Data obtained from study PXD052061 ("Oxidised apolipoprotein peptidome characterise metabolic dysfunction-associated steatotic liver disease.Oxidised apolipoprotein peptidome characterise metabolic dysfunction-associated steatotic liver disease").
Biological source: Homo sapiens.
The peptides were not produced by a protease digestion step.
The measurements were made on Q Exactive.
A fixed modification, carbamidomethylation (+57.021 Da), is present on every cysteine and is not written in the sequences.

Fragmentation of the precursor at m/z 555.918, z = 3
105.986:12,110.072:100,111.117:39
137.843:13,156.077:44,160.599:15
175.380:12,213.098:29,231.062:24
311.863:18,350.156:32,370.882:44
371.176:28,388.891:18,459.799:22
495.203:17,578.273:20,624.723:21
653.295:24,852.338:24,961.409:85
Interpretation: DDLEHQGGHVLDHGH [99%]
Modifications: none
Chemical formula: C69H100N24O25
Theoretical neutral mass: 1664.7291 Da
Matched intensity: 49%
Source protein: Kininogen-1 (KNG1, P01042)
Location: 481-495
Observed mass: 1664.732 Da
Residues the ladder does not order: L3-G8, L11-D12
Explained peaks: 110.072 (imm(H)), 156.077 (y1), 213.098 (y2), 231.062 (b2), 350.156 (y3), 495.203 (b9²⁺), 578.273 (y5), 653.295 (y12-NH3²⁺), 852.338 (b8)